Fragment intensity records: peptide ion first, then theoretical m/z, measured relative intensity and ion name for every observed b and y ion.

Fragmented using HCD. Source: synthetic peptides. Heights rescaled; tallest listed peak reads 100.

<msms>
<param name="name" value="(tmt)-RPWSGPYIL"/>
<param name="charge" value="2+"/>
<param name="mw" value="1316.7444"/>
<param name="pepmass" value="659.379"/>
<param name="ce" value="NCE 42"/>
<peaks>
<ion mz="132.102" ab="7" label="y1"/>
<ion mz="245.186" ab="8" label="y2"/>
<ion mz="378.721" ab="9" label="b4++"/>
<ion mz="386.271" ab="20" label="b1"/>
<ion mz="407.232" ab="42" label="b5++"/>
<ion mz="455.758" ab="100" label="b6++"/>
<ion mz="483.324" ab="1" label="b2"/>
<ion mz="537.290" ab="55" label="b7++"/>
<ion mz="593.832" ab="8" label="b8++"/>
<ion mz="649.356" ab="1" label="y6"/>
<ion mz="669.403" ab="3" label="b3"/>
<ion mz="756.435" ab="4" label="b4"/>
<ion mz="813.457" ab="28" label="b5"/>
<ion mz="910.510" ab="5" label="b6"/>
<ion mz="1073.573" ab="23" label="b7"/>
</peaks>
</msms>

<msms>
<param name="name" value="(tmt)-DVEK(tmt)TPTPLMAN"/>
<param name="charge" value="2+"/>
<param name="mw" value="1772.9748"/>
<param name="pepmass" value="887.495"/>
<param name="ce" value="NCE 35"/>
<peaks>
<ion mz="133.061" ab="11" label="y1"/>
<ion mz="204.098" ab="8" label="y2"/>
<ion mz="335.138" ab="6" label="y3"/>
<ion mz="345.197" ab="36" label="b1"/>
<ion mz="444.266" ab="10" label="b2"/>
<ion mz="545.275" ab="13" label="y5"/>
<ion mz="564.837" ab="3" label="b6++"/>
<ion mz="573.308" ab="16" label="b3"/>
<ion mz="615.361" ab="100" label="b7++"/>
<ion mz="663.887" ab="16" label="b8++"/>
<ion mz="720.429" ab="94" label="b9++"/>
<ion mz="743.376" ab="3" label="y7"/>
<ion mz="785.949" ab="34" label="b10++"/>
<ion mz="821.468" ab="18" label="b11++"/>
<ion mz="930.566" ab="11" label="b4"/>
<ion mz="1031.614" ab="11" label="b5"/>
<ion mz="1128.667" ab="1" label="b6"/>
<ion mz="1229.714" ab="8" label="b7"/>
<ion mz="1429.792" ab="1" label="y11"/>
<ion mz="1439.851" ab="1" label="b9"/>
</peaks>
</msms>

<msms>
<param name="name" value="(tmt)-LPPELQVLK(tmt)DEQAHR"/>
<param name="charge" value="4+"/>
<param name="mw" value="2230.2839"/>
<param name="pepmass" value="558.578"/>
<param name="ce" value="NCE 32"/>
<peaks>
<ion mz="175.119" ab="8" label="y1"/>
<ion mz="312.178" ab="2" label="y2"/>
<ion mz="343.254" ab="41" label="b1"/>
<ion mz="378.175" ab="1" label="y6++"/>
<ion mz="383.215" ab="4" label="y3"/>
<ion mz="409.233" ab="4" label="y8+++"/>
<ion mz="440.307" ab="10" label="b2"/>
<ion mz="442.256" ab="4" label="y9+++"/>
<ion mz="484.942" ab="2" label="y10+++"/>
<ion mz="511.274" ab="10" label="y4"/>
<ion mz="522.637" ab="4" label="y11+++"/>
<ion mz="556.804" ab="34" label="y7++"/>
<ion mz="613.346" ab="87" label="y8++"/>
<ion mz="630.353" ab="1" label="y14+++"/>
<ion mz="640.316" ab="9" label="y5"/>
<ion mz="662.880" ab="92" label="y9++"/>
<ion mz="666.402" ab="100" label="b4"/>
<ion mz="726.910" ab="61" label="y10++"/>
<ion mz="755.343" ab="10" label="y6"/>
<ion mz="779.486" ab="22" label="b5"/>
<ion mz="783.452" ab="20" label="y11++"/>
<ion mz="796.495" ab="2" label="b10++"/>
<ion mz="847.973" ab="5" label="y12++"/>
<ion mz="896.499" ab="2" label="y13++"/>
<ion mz="907.545" ab="11" label="b6"/>
<ion mz="1006.613" ab="2" label="b7"/>
</peaks>
</msms>

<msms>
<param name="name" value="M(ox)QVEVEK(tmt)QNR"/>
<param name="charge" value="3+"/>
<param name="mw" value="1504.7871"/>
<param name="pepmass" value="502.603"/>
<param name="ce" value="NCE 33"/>
<peaks>
<ion mz="175.119" ab="8" label="y1"/>
<ion mz="276.101" ab="14" label="b2"/>
<ion mz="375.170" ab="8" label="b3"/>
<ion mz="387.743" ab="11" label="y4++"/>
<ion mz="417.220" ab="4" label="y3"/>
<ion mz="452.264" ab="22" label="y5++"/>
<ion mz="501.798" ab="28" label="y6++"/>
<ion mz="566.320" ab="87" label="y7++"/>
<ion mz="615.854" ab="100" label="y8++"/>
<ion mz="679.883" ab="17" label="y9++"/>
</peaks>
</msms>

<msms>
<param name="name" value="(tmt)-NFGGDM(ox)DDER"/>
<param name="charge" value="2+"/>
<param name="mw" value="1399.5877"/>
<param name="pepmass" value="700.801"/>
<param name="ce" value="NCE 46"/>
<peaks>
<ion mz="175.119" ab="46" label="y1"/>
<ion mz="304.162" ab="100" label="y2"/>
<ion mz="344.213" ab="31" label="b1"/>
<ion mz="419.188" ab="16" label="y3"/>
<ion mz="491.282" ab="9" label="b2"/>
<ion mz="534.215" ab="4" label="y4"/>
<ion mz="548.303" ab="8" label="b3"/>
<ion mz="605.324" ab="8" label="b4"/>
<ion mz="720.351" ab="22" label="b5"/>
</peaks>
</msms>

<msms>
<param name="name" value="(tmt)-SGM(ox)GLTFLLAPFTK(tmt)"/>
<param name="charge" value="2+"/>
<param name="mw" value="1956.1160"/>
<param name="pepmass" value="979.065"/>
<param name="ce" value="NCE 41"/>
<peaks>
<ion mz="317.202" ab="13" label="b1"/>
<ion mz="374.224" ab="11" label="b2"/>
<ion mz="376.276" ab="33" label="y1"/>
<ion mz="477.323" ab="29" label="y2"/>
<ion mz="521.259" ab="3" label="b3"/>
<ion mz="578.281" ab="5" label="b4"/>
<ion mz="624.392" ab="8" label="y3"/>
<ion mz="691.365" ab="6" label="b5"/>
<ion mz="721.445" ab="100" label="y4"/>
<ion mz="792.482" ab="32" label="y5"/>
<ion mz="905.566" ab="11" label="y6"/>
<ion mz="939.481" ab="8" label="b7"/>
<ion mz="1018.650" ab="5" label="y7"/>
<ion mz="1052.565" ab="8" label="b8"/>
<ion mz="1165.718" ab="8" label="y8"/>
<ion mz="1236.686" ab="2" label="b10"/>
<ion mz="1266.766" ab="2" label="y9"/>
</peaks>
</msms>

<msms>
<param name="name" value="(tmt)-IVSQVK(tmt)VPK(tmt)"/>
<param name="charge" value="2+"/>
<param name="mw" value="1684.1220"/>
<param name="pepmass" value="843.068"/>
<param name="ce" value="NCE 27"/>
<peaks>
<ion mz="343.254" ab="25" label="b1"/>
<ion mz="376.276" ab="6" label="y1"/>
<ion mz="442.323" ab="26" label="b2"/>
<ion mz="473.328" ab="100" label="y2"/>
<ion mz="529.355" ab="12" label="b3"/>
<ion mz="572.397" ab="17" label="y3"/>
<ion mz="606.908" ab="37" label="b7++"/>
<ion mz="622.411" ab="10" label="y7++"/>
<ion mz="657.413" ab="9" label="b4"/>
<ion mz="671.945" ab="18" label="y8++"/>
<ion mz="756.482" ab="24" label="b5"/>
<ion mz="929.655" ab="18" label="y4"/>
<ion mz="1028.723" ab="9" label="y5"/>
<ion mz="1113.740" ab="14" label="b6"/>
<ion mz="1212.808" ab="56" label="b7"/>
<ion mz="1243.814" ab="16" label="y7"/>
<ion mz="1342.882" ab="14" label="y8"/>
</peaks>
</msms>

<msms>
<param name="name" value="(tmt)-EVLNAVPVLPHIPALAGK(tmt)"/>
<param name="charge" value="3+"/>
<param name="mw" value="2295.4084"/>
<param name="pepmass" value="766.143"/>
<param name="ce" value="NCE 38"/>
<peaks>
<ion mz="359.213" ab="4" label="b1"/>
<ion mz="376.276" ab="6" label="y1"/>
<ion mz="393.258" ab="2" label="y6++"/>
<ion mz="433.297" ab="18" label="y2"/>
<ion mz="449.800" ab="1" label="y7++"/>
<ion mz="458.281" ab="5" label="b2"/>
<ion mz="504.334" ab="15" label="y3"/>
<ion mz="566.856" ab="2" label="y9++"/>
<ion mz="571.365" ab="6" label="b3"/>
<ion mz="617.418" ab="8" label="y4"/>
<ion mz="685.408" ab="12" label="b4"/>
<ion mz="688.456" ab="5" label="y5"/>
<ion mz="699.919" ab="11" label="b11++"/>
<ion mz="721.458" ab="1" label="y12++"/>
<ion mz="756.445" ab="36" label="b5"/>
<ion mz="785.508" ab="100" label="y6"/>
<ion mz="855.514" ab="62" label="b6"/>
<ion mz="898.592" ab="6" label="y7"/>
<ion mz="952.567" ab="1" label="b7"/>
<ion mz="1035.651" ab="2" label="y8"/>
<ion mz="1051.635" ab="10" label="b8"/>
<ion mz="1132.704" ab="4" label="y9"/>
<ion mz="1164.719" ab="11" label="b9"/>
</peaks>
</msms>

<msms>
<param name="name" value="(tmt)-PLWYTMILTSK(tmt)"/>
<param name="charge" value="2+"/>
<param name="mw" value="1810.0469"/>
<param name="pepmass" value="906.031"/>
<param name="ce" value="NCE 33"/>
<peaks>
<ion mz="376.276" ab="43" label="y1"/>
<ion mz="440.307" ab="100" label="b2"/>
<ion mz="463.308" ab="43" label="y2"/>
<ion mz="564.355" ab="57" label="y3"/>
<ion mz="626.386" ab="86" label="b3"/>
<ion mz="677.440" ab="57" label="y4"/>
<ion mz="789.450" ab="43" label="b4"/>
<ion mz="790.524" ab="29" label="y5"/>
<ion mz="890.497" ab="29" label="b5"/>
<ion mz="921.564" ab="29" label="y6"/>
<ion mz="1021.538" ab="29" label="b6"/>
<ion mz="1022.612" ab="43" label="y7"/>
<ion mz="1134.622" ab="29" label="b7"/>
<ion mz="1185.675" ab="43" label="y8"/>
<ion mz="1247.706" ab="29" label="b8"/>
<ion mz="1371.754" ab="29" label="y9"/>
</peaks>
</msms>